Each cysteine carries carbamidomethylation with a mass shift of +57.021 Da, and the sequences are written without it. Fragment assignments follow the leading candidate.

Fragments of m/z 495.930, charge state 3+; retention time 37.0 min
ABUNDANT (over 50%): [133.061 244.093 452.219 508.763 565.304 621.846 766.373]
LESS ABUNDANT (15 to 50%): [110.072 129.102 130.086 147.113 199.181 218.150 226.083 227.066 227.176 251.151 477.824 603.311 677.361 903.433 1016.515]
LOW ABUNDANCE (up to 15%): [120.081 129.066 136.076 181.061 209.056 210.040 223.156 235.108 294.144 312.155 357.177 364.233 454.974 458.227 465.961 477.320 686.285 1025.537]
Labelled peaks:
mz,ion
147.113,y1
218.150,y2
603.311,y5
766.373,y6
903.433,y7
452.219,y7++
1016.515,y8
508.763,y8++
565.304,y9++
621.846,y10++
244.093,b2
357.177,b3
129.102,y1-H2O
130.086,y1-NH3
458.227,y4-NH3
677.361,y11-NH3++
226.083,b2-H2O
227.066,b2-NH3
199.181,int. LL-CO
223.156,int. LH-CO
227.176,int. LL
251.151,int. LH
364.233,int. LLH
477.320,int. LLLH
110.072,imm H
136.076,imm Y
Potential peptides:
1) DQLLLHYQQEAK - 99%
Formula: C66H104N18O21
Taxon: Homo sapiens
Observed mass: 1484.768 Da

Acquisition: Biological source: Homo sapiens. Fragmentation: HCD.